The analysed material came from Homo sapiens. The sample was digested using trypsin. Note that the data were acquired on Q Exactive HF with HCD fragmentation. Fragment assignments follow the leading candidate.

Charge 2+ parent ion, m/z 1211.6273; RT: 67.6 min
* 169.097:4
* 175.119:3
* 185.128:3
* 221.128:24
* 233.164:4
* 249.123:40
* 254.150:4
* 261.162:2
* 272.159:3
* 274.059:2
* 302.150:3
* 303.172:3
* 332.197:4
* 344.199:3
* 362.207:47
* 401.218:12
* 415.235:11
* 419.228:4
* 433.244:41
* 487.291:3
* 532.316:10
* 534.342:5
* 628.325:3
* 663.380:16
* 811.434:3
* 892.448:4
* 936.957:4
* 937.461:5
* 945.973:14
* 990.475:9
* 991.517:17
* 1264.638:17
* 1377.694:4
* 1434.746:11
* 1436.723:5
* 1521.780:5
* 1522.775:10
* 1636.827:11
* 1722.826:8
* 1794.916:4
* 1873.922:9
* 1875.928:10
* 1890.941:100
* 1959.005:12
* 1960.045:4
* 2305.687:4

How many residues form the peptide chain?
The peptide has 22 residues.

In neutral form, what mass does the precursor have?
The expression (m/z − 1.00728) × 2 evaluates to 2421.240 Da.

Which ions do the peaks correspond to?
[(175.119, "y1 +R"), (534.342, "y4 +LFV"), (663.380, "y5 +E"), (892.448, "y7 +ND"), (991.517, "y8 +V"), (1264.638, "y10 +C[Carbamidomethyl]I"), (1377.694, "y11 +L"), (1434.746, "y12 +G"), (1521.780, "y13 +S"), (1722.826, "y15 +SN"), (1890.941, "y17 +PA"), (945.973, "y17++"), (249.123, "b2 +TF"), (362.207, "b3 +I"), (433.244, "b4 +A"), (532.316, "b5 +V"), (1873.922, "y17-NH3"), (936.957, "y17-H2O++"), (937.461, "y17-NH3++"), (344.199, "b3-H2O"), (415.235, "b4-H2O"), (221.128, "a2"), (169.097, "int(PA)"), (185.128, "int(IA)"), (233.164, "int(FI-CO)"), (261.162, "int(FI)"), (332.197, "int(FIA)")]

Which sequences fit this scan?
TFIAVPASNSGLC[Carbamidomethyl]IVNDELFVR [near certain]